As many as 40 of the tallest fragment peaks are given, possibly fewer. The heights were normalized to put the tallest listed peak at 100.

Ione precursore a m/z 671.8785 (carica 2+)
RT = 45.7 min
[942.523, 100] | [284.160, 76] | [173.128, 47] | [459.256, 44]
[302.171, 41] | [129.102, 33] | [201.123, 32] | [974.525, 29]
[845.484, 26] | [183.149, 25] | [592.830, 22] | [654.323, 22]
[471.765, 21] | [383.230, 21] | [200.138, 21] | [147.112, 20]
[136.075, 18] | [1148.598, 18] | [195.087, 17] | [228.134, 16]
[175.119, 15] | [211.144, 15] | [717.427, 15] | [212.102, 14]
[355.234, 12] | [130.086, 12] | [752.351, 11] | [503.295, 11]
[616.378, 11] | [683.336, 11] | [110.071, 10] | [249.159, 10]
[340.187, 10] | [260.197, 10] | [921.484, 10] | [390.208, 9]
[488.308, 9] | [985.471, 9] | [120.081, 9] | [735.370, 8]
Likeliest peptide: SLTVPNATAVQ(deam)IK 90%; alternatively SLTVPN(deam)ATAVQIK 10%
Too few site-determining ions to place the modification firmly.
Monoisotopic mass: 1341.7504 Da
Mass error: -5.9 ppm
Explained intensity: 50%
Bonds covered: 6 of 12
Observed mass: 1341.742 Da
Residues whose order the peaks leave open: S1-L2, P5-A9, V10-Q11
Ions assigned, assuming the first: {"942.52": "y9", "284.16": "b3-H2O", "173.13": "a2", "302.17": "b3", "129.10": "y1-H2O", "201.12": "b2", "471.77": "y9++", "383.23": "b4-H2O", "147.11": "y1", "212.10": "internal-PN", "130.09": "y1-NH3", "260.20": "y2", "488.31": "y4"}

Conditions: Sampled organism(s): Maribacter sp. MAR_2009_72. Sample conditions: strain: MAR_2009_72 (DSM 29384); material: cells; medium: HaHa_100V with 0.3 g/L casamino acids; treatment: galactose; dose: 2 g/L; time: harvest at OD600 0.25. enzyme=trypsin. The instrument was Q Exactive HF, and the fragmentation method was HCD.